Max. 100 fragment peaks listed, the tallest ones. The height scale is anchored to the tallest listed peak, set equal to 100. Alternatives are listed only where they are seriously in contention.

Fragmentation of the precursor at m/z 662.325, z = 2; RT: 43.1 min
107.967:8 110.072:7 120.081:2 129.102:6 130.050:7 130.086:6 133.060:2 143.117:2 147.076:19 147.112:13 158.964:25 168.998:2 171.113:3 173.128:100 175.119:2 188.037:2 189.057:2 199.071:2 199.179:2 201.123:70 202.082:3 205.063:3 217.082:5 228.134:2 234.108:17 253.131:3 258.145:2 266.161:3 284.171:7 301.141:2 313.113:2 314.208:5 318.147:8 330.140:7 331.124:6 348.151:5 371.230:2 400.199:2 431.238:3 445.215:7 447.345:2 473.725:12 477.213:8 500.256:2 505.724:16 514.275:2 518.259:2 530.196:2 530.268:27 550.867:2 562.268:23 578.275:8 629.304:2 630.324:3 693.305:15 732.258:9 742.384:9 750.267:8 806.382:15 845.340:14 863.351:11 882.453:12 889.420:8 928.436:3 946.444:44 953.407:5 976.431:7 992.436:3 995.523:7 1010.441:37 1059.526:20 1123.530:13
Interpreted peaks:
147.112,y1
284.171,y2
431.238,y3
578.275,y4
693.305,y5
806.382,y6
953.407,y7
477.213,y7 2+
1010.441,y8
505.724,y8 2+
1123.530,y9
562.268,y9 2+
201.123,b2
314.208,b3
371.230,b4
518.259,b5
129.102,y1-H2O
130.086,y1-NH3
266.161,y2-H2O
514.275,y4-CH4SO
629.304,y5-CH4SO
742.384,y6-CH4SO
889.420,y7-CH4SO
445.215,y7-CH4SO 2+
946.444,y8-CH4SO
992.436,y8-H2O
473.725,y8-CH4SO 2+
1059.526,y9-CH4SO
530.268,y9-CH4SO 2+
500.256,b5-H2O
173.128,a2
630.324,precursor-CH4SO 2+
143.117,internal-IG-CO
171.113,internal-IG
205.063,internal-GM[+15.9949]
318.147,internal-IGM[+15.9949]
110.072,Imm-H
120.081,Imm-F
Potential peptides:
1. SIIGM[+15.9949]IDM[+15.9949]FHK, 99%
Formula: C58H94N14O17S2
Calculated mass: 1322.6363 Da
Backbone bonds with an ion: 9 of 10
Precursor neutral mass: 1322.635 Da

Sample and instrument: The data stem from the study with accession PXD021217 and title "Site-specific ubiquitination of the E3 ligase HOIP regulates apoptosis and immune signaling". Organism of origin: Homo sapiens. Cleaved with trypsin. For these measurements the instrument was Q Exactive and fragmentation was done by HCD.